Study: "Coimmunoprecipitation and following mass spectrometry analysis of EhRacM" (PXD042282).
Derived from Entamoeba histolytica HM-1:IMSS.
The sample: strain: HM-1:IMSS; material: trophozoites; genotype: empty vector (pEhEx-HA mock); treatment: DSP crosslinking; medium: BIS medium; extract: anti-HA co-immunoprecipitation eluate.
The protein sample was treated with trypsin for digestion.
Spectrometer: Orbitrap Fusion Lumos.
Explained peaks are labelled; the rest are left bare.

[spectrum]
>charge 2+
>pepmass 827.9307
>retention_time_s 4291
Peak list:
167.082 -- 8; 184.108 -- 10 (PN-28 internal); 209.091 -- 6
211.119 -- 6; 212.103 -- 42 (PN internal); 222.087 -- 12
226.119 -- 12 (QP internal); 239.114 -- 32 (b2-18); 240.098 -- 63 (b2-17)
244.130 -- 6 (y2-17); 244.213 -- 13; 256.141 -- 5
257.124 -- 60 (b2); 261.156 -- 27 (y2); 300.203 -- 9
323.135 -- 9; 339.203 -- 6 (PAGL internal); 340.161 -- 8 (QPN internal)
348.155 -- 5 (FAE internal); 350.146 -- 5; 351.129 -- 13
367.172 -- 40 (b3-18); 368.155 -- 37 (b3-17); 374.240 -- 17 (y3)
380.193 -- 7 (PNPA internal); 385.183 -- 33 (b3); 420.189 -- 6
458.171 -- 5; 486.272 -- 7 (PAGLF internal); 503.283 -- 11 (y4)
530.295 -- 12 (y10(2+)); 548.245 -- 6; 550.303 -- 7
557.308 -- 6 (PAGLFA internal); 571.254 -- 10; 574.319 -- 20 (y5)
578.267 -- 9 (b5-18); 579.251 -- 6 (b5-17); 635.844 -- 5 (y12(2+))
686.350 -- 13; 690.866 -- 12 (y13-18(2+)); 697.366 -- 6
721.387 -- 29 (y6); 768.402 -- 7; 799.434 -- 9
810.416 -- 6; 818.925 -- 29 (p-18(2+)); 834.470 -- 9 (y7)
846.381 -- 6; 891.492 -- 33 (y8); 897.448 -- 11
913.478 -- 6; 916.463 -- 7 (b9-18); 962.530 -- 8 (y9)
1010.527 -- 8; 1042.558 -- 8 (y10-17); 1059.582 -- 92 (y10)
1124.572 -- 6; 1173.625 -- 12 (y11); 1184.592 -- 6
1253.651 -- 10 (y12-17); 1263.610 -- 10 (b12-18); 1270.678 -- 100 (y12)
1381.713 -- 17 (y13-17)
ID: QQQPNPAGLFAELNK
Estimated confidence: 99%
Not ruled out: none found
PTMs: none; Calculated mass: 1653.8475 Da; Error: -0.4 ppm; Matched intensity: 81%; Backbone bonds with an ion: 12 of 14; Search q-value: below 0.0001; From protein: Adenylyl cyclase-associated protein (EHI_136150, C4M295); Observed mass: 1653.847 Da